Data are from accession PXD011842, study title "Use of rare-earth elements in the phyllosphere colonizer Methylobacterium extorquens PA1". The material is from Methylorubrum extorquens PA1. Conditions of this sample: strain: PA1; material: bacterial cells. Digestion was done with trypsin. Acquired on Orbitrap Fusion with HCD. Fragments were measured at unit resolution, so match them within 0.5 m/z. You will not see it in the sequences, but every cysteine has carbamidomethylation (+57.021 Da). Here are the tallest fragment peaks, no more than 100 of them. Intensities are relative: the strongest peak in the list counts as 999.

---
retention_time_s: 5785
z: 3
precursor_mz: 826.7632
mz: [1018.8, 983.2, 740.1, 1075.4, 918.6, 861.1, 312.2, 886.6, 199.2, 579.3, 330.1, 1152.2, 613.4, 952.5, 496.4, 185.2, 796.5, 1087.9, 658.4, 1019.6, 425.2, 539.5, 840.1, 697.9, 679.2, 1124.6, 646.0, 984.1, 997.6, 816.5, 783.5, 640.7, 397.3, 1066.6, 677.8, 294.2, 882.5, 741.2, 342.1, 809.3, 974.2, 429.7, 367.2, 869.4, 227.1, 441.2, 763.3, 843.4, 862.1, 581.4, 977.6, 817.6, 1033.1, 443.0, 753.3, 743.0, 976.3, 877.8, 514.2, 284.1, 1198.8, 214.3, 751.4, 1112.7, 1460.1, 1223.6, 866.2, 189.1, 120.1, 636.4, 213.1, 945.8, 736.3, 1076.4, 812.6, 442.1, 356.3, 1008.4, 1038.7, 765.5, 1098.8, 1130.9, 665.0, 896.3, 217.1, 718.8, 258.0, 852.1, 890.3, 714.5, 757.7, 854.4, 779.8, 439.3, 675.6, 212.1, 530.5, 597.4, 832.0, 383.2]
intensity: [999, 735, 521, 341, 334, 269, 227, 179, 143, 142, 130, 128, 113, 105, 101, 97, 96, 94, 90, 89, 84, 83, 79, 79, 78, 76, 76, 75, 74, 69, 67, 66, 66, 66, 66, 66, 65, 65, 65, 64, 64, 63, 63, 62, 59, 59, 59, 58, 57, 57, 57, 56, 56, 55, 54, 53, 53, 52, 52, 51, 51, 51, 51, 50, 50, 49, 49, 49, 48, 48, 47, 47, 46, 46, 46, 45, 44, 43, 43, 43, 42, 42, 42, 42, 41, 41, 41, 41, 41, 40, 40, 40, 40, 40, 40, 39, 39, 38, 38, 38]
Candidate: ESILAEDELPLRFTALTPCFR (99%)
Cleavages seen: 10 of 20
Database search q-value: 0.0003
Protein match: Serine--tRNA ligase (serS, A9VY49)
Taxon: Methylorubrum extorquens
Labelled peaks:
mz,ion
579.3,y4
740.1,y12 2+
796.5,y13 2+
861.1,y14 2+
918.6,y15 2+
983.2,y16 2+
1018.8,y17 2+
1075.4,y18 2+
217.1,b2
330.1,b3
514.2,b5
843.4,b15 2+
199.2,b2-H2O
312.2,b3-H2O
425.2,b4-H2O
496.4,b5-H2O
189.1,a2
120.1,imm F